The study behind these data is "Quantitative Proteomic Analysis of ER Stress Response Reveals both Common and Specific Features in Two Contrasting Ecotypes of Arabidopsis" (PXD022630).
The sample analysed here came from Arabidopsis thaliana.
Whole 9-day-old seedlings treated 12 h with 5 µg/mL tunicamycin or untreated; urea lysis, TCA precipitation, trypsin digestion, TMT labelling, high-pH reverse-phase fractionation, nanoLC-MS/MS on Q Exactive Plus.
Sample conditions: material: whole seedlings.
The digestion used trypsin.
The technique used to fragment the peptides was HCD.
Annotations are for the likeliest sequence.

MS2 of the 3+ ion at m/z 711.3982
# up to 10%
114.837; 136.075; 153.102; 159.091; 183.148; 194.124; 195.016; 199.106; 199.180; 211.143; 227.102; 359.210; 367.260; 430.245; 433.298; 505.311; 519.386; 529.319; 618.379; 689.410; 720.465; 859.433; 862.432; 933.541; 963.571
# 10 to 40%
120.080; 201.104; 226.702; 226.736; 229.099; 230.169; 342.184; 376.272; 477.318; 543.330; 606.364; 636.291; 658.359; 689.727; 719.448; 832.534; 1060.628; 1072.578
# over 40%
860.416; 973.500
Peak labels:
internal-PM-CO: 201.10
internal-PM: 229.10
whole tag: 230.17
internal-PMI: 342.18
b(1): 359.21
y(1): 376.27
b(2): 430.25
y(2): 477.32
b(3): 543.33
y(3): 606.36
b(4): 658.36
y(4): 719.45
y(5): 832.53
b(6): 860.42
y(6): 963.57
b(7): 973.50
y(7): 1060.63
b(8): 1072.58
Candidate: [TMT6plex]-EALDSDIVPMILETK[TMT6plex] [99%]
Modified residues: a TMT 6/10/11-plex tag on the N-terminus and a TMT 6/10/11-plex tag on K15
Formula: C89[13C]8H164N18[15N]2O30S
Calculated monoisotopic mass: 2131.1852 Da
Matched intensity: 67%
Bonds covered: 13 of 14
Order taken from the database: S5-D6